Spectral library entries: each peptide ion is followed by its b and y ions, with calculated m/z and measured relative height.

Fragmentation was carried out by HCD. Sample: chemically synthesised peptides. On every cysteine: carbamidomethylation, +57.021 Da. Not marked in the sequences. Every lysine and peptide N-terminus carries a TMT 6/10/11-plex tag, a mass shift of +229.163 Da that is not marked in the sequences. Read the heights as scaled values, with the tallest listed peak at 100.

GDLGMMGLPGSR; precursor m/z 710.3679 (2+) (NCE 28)
175.119;30 (y1)
287.192;8 (b1)
402.219;100 (b2)
416.225;44 (y4)
515.303;16 (b3)
529.309;5 (y5)
572.324;9 (b4)
586.331;13 (y6)
703.365;27 (b5)
717.371;12 (y7)
834.405;12 (b6)
848.412;4 (y8)
891.427;26 (b7)
905.433;16 (y9)
1004.511;64 (b8)
1018.517;48 (y10)
1133.544;5 (y11)
1245.617;6 (b11)

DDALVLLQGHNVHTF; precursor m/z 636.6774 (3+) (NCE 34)
166.086;11 (y1)
267.134;14 (y2)
345.197;10 (b1)
377.685;2 (y6++)
404.193;11 (y3)
406.196;3 (y7++)
460.224;16 (b2)
470.225;1 (y8++)
503.261;3 (y4)
526.767;2 (y9++)
531.261;40 (b3)
617.304;3 (y5)
644.345;100 (b4)
646.364;7 (b10++)
689.385;5 (y12++)
703.385;25 (b11++)
743.414;90 (b5)
752.920;15 (b12++)
754.363;4 (y6)
811.385;9 (y7)
821.449;1 (b13++)
856.498;41 (b6)
939.443;3 (y8)
969.582;7 (b7)
1052.527;5 (y9)
1097.640;2 (b8)
1154.662;3 (b9)
1165.611;2 (y10)

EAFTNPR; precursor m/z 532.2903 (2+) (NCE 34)
175.119;23 (y1)
272.172;40 (y2)
359.213;41 (b1)
386.215;5 (y3)
430.250;24 (b2)
487.262;7 (y4)
577.318;38 (b3)
634.331;18 (y5)
678.366;43 (b4)
705.368;51 (y6)
792.409;100 (b5)
889.462;11 (b6)